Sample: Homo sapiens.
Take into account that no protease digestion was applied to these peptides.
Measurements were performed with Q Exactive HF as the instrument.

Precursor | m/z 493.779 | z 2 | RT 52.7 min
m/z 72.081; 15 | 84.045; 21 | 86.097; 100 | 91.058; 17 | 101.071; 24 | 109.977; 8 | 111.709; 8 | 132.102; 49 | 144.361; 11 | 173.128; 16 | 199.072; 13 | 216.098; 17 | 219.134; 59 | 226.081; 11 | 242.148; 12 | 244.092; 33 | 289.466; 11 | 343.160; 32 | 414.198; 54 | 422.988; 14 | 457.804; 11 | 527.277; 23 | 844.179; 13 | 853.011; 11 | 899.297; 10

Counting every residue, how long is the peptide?
Residue count: 9.

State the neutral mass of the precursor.
In daltons, 985.543, from (m/z − 1.00728) × 2.

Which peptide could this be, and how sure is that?
NEVAILQSL
Est. probability: 0.95
Competing matches: DQGLLLQSL [0.05]
Different peptides fit this precursor.

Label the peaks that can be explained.
- immonium V, 72.081
- immonium E-18, 84.045
- immonium L/I, 86.097
- immonium Q, 101.071
- y1, 132.102
- a2, 216.098
- y2, 219.134
- b2-18, 226.081
- internal-LQ, 242.148
- b2, 244.092
- b3, 343.160
- b4, 414.198
- b5, 527.277

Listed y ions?
y1 and y2.

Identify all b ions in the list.
b2, b3, b4 and b5.

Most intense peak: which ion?
The ion immonium L/I accounts for m/z 86.097: the immonium ion of leucine or isoleucine.

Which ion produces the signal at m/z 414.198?
You are looking at b4 at m/z 414.198, which corresponds to the first 4 residues (NEVA), charge 1+.